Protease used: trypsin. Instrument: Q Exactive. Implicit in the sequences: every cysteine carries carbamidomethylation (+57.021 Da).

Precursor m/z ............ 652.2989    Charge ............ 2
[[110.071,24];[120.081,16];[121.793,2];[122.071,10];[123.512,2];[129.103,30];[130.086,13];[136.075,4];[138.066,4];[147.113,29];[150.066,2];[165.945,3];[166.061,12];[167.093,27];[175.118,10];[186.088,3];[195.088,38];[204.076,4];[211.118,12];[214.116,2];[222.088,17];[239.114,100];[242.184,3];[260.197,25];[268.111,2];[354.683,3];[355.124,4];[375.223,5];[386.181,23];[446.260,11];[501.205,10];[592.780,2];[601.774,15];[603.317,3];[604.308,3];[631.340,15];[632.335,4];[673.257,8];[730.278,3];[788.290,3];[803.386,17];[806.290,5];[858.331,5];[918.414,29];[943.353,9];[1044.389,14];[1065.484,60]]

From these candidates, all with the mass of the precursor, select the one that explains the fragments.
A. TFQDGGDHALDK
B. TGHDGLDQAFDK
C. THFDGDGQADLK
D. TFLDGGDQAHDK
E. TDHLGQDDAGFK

C

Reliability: confident
Marked peaks: 110.071 = immonium H | 120.081 = immonium F | 129.103 = y1-H2O | 130.086 = y1-NH3 | 147.113 = y1 | 186.088 = int(GQ) | 211.118 = a2 | 239.114 = b2 | 242.184 = y2-H2O | 260.197 = y2 | 375.223 = y3 | 386.181 = b3 | 446.260 = y4 | 501.205 = b4 | 601.774 = y11 2+ | 631.340 = y6 | 673.257 = b6 | 730.278 = b7 | 803.386 = y8 | 858.331 = b8 | 918.414 = y9 | 1044.389 = b10 | 1065.484 = y10